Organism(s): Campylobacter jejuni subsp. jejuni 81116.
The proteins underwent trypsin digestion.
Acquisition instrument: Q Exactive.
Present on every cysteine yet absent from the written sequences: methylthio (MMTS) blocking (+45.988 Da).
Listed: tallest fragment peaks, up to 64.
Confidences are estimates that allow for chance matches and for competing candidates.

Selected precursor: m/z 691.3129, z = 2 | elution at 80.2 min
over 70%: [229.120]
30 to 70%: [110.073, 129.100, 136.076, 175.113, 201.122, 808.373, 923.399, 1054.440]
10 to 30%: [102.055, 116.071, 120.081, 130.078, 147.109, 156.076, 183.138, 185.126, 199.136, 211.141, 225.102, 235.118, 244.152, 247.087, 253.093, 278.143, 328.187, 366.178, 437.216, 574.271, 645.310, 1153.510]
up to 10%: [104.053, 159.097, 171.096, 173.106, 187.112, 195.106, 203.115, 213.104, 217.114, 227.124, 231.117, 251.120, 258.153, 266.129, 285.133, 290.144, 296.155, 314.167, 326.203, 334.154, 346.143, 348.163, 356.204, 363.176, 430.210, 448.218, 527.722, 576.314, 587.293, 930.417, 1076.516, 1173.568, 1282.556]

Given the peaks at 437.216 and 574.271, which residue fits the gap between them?
The gap equals 137.055 and corresponds to histidine (H), which has a residue mass of 137.059.

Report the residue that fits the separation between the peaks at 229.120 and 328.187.
A gap of 99.067 fits valine (V), residue mass 99.068.

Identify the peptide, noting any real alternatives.
VEVMDYAHFDR, confident

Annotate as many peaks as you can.
* 229.120 = b2
* 201.122 = a2
* 110.073 = immonium H
* 136.076 = immonium Y
* 1054.440 = y8
* 808.373 = y6
* 923.399 = y7
* 120.081 = immonium F
* 1153.510 = y9
* 645.310 = y5
* 574.271 = y4
* 102.055 = immonium E
* 328.187 = b3
* 437.216 = y3
* 104.053 = immonium M
* 527.722 = y8^2
* 1282.556 = y10
* 231.117 = int(VM)
* 290.144 = y2
* 346.143 = int(VMD)
* 285.133 = int(HF)